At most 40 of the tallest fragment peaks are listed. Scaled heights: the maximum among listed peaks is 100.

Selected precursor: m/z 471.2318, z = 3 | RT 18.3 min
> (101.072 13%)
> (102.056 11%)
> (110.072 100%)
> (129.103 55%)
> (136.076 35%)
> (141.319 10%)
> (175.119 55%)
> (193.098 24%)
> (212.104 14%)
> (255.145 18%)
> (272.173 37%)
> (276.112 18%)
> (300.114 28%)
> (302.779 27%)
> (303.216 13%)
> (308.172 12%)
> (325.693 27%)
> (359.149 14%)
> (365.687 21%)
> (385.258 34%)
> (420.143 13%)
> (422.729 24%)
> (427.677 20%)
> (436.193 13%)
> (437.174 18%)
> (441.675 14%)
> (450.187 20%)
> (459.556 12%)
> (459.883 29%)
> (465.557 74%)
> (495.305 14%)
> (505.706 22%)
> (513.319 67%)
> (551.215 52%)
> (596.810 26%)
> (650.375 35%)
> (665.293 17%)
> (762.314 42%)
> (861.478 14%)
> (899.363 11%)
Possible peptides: {"C[Pyro-carbamidomethyl]RHNPNHQLPR": "moderate, 75%"}
Peak assignments: 175.119 is y1 | 272.173 is y2 | 385.258 is y3 | 513.319 is y4 | 650.375 is y5 | 325.693 is y5++ | 861.478 is y7 | 300.114 is b2 | 437.174 is b3 | 551.215 is b4 | 276.112 is b4++ | 762.314 is b6 | 899.363 is b7 | 450.187 is b7++ | 255.145 is y2-NH3 | 495.305 is y4-H2O | 422.729 is y7-NH3++ | 420.143 is b3-NH3 | 441.675 is b7-NH3++ | 505.706 is b8-NH3++ | 465.557 is parent-NH3+++ | 212.104 is internal NP | 101.072 is Q immonium | 110.072 is H immonium

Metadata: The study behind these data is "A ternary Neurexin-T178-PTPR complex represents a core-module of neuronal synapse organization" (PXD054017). Organisms in this study: Mus musculus and Rattus norvegicus. Cleavage enzyme: trypsin. Fragmentation mode: HCD.